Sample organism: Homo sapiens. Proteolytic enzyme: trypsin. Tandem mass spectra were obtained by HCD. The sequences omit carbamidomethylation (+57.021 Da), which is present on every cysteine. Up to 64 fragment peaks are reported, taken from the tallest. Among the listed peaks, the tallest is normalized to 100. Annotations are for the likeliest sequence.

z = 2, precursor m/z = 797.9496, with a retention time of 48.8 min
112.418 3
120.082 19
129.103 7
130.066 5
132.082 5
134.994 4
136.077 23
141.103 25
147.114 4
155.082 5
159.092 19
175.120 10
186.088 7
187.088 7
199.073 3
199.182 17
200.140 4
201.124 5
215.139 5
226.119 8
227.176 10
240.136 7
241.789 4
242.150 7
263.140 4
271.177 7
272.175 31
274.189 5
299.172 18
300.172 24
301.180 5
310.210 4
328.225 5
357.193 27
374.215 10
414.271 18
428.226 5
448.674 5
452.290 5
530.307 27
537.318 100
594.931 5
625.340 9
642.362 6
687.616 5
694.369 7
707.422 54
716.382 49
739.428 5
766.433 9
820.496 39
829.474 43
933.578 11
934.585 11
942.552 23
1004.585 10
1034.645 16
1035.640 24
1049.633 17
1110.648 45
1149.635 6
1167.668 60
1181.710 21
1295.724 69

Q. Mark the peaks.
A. 155.082 int GP; 159.092 immonium W; 175.120 y1; 186.088 int GAG; 199.182 int LL-CO; 226.119 int AGP; 227.176 int LL; 272.175 a2; 299.172 int VGAA; 300.172 b2; 357.193 b3; 374.215 y4; 428.226 b4; 530.307 y6; 716.382 y7; 766.433 b8; 829.474 y8; 942.552 y9; 1110.648 y11; 1167.668 y12; 1295.724 y14

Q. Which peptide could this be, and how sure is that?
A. LWGAGPALLWGVGAAR - 99%